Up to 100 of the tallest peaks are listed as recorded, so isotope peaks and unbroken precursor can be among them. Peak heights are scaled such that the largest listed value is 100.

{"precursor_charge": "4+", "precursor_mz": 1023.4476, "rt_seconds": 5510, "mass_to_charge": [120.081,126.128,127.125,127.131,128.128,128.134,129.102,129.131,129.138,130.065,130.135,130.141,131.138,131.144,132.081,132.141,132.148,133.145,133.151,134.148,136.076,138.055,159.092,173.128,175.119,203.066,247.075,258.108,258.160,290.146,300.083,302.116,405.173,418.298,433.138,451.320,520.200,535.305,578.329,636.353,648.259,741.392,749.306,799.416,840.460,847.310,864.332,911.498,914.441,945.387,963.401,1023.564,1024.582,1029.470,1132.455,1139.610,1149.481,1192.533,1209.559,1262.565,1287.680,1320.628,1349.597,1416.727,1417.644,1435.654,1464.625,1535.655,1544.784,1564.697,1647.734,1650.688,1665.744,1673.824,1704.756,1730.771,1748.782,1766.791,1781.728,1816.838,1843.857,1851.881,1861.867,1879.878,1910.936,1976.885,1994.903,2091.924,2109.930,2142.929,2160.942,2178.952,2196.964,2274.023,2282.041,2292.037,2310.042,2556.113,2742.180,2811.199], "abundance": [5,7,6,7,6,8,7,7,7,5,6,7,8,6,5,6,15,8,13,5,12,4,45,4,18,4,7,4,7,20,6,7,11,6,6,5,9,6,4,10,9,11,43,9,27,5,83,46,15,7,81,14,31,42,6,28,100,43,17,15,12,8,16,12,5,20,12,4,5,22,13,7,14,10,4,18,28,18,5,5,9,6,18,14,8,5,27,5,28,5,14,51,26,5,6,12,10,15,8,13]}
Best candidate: TETYDDYK(+304.21)DETTIDDSIMDADSLWVDTQDDDR
ID confidence: almost certain
Runners-up: none in contention
Precursor mass error: +0.2 ppm
Share of listed intensity explained: 68%
Backbone bonds with an ion: 24 of 31
From protein: Microtubule-associated protein 2 (Map2, P15146)
Neutral mass: 4089.761 Da
Order not fixed by the main ion series: T1-K8
Explained peaks:
mz,ion
126.128,reporter ion
127.125,reporter ion
127.131,reporter ion
128.128,reporter ion
128.134,reporter ion
129.131,reporter ion
129.138,reporter ion
130.135,reporter ion
130.141,reporter ion
131.138,reporter ion
131.144,reporter ion
132.141,reporter ion
132.148,reporter ion
133.145,reporter ion
133.151,reporter ion
134.148,reporter ion
136.076,imm Y
159.092,imm W
175.119,y1
203.066,int DS
247.075,int MD
290.146,y2
405.173,y3
433.138,int MDAD
520.200,y4
648.259,y5
749.306,y6
847.310,y7-NH3
864.332,y7
945.387,y8-H2O
963.401,y8
1132.455,y9-NH3
1149.481,y9
1262.565,y10
1320.628,b8
1349.597,y11
1417.644,b9-H2O
1435.654,b9
1464.625,y12
1535.655,y13
1564.697,b10
1647.734,b11-H2O
1650.688,y14
1665.744,b11
1748.782,b12-H2O
1766.791,b12
1781.728,y15
1851.881,a13
1861.867,b13-H2O
1879.878,b13
1976.885,b14-H2O
1994.903,b14
2091.924,b15-H2O
2109.930,b15
2178.952,b16-H2O
2196.964,b16
2282.041,a17
2292.037,b17-H2O
2310.042,b17
2556.113,b19
2742.180,b21
2811.199,b22-H2O

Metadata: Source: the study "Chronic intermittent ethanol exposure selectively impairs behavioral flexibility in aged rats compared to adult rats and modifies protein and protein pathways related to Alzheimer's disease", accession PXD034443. Sample: Rattus norvegicus. Sample conditions: material: hippocampus; time: young adult (8 weeks old at start); tmt mix: ethanol gavage and water gavage rats; fraction: 24. The protease here was trypsin. The measurements were made on Q Exactive HF.